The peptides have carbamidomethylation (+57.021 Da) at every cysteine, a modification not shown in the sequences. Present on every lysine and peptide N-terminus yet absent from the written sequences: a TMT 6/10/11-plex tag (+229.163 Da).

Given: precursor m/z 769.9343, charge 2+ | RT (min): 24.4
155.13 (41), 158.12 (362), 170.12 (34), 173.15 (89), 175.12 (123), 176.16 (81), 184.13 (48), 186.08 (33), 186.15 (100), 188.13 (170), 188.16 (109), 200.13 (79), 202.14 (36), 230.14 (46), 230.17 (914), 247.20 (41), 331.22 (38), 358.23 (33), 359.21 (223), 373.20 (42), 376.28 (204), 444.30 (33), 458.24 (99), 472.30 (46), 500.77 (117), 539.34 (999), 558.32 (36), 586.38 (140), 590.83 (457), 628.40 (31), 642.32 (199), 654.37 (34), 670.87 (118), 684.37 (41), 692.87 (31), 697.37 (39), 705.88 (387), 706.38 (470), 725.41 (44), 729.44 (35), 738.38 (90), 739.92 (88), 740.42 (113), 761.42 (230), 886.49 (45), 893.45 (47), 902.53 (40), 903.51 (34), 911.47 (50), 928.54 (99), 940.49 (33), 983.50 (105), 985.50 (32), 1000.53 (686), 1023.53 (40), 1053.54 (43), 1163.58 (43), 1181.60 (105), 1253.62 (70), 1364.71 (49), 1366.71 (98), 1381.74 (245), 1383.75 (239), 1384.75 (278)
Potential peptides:
1. EIREGADYK: 99%
Mods: only the fixed ones
Molecular formula: C62[13C]8H113N15[15N]2O21
Error: +2.2 ppm
Backbone bonds with an ion: 6 of 8
Observed mass: 1537.854 Da
Fragment annotation:
539.34: y2
230.17: cleaved tag
1000.53: b7
590.83: y8++
761.42: prec-NH3++
359.21: b1
376.28: y1
500.77: b7++
740.42: b4-NH3
983.50: b7-NH3
911.47: y6
893.45: y6-H2O
472.30: b2
1163.58: b8
331.22: a1
654.37: y3
444.30: a2
628.40: b3

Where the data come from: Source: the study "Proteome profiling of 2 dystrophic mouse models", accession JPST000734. The sample originates from Mus musculus. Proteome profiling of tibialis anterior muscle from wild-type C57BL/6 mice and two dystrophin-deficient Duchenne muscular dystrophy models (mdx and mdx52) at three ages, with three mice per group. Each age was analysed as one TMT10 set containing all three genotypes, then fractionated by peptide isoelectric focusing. Sample details: strain: C57BL/6 background; material: tibialis anterior muscle; health: mixed: healthy and Duchenne muscular dystrophy models; time: 16 weeks of age; multiplexed genotypes: wild type, mdx, mdx52 (3 mice each); fraction: IEF fraction 56. Cleaved with trypsin. Tandem mass spectra were obtained on Q Exactive by means of HCD fragmentation.